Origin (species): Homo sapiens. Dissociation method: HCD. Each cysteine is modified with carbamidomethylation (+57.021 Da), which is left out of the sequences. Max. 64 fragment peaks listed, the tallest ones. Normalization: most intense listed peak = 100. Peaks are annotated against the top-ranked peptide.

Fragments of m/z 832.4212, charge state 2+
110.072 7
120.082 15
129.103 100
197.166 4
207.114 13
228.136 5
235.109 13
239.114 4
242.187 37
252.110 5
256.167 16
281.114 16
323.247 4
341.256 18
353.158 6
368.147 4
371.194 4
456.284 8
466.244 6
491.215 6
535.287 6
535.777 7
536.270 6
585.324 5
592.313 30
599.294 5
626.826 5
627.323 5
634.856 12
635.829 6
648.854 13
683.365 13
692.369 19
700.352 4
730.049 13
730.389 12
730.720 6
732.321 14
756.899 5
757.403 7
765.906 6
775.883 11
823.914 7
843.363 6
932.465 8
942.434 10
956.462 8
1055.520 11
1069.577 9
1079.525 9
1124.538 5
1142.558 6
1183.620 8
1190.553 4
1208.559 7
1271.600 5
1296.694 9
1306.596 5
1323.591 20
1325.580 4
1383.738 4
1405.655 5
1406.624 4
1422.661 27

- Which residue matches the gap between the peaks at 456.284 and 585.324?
  The gap equals 129.040 and corresponds to glutamate (E), which has a residue mass of 129.043.

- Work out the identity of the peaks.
  242.187 [b_2] | 592.313 [b_10^2] | 1422.661 [y_12] | 1323.591 [y_11] | 692.369 [b_12^2] | 341.256 [b_3] | 281.114 [y_2] | 120.082 [imm(F)] | 683.365 [b_12-H2O^2] | 648.854 [b_11^2] | 235.109 [int(SF)] | 207.114 [int(SF-CO)] | 775.883 [y_13^2] | 1069.577 [b_9] | 1296.694 [b_11] | 1079.525 [y_9] | 1183.620 [b_10] | 456.284 [b_4] | 932.465 [y_8] | 823.914 [prec-NH3^2] | 110.072 [imm(H)] | 757.403 [b_13-NH3^2] | 1208.559 [y_10] | 466.244 [int(THNL)] | 535.287 [b_9^2] | 765.906 [b_13^2] | 491.215 [int(VDEF)] | 353.158 [int(THN)] | 585.324 [b_5] | 252.110 [int(HN)] | 756.899 [b_13-H2O^2] | 228.136 [int(NL)] | 368.147 [y_3] | 239.114 [int(TH)] | 323.247 [b_3-H2O] | 1383.738 [b_12] | 1190.553 [y_10-H2O]

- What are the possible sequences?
  IKVDEFVTHNLSFD (confidence 0.99)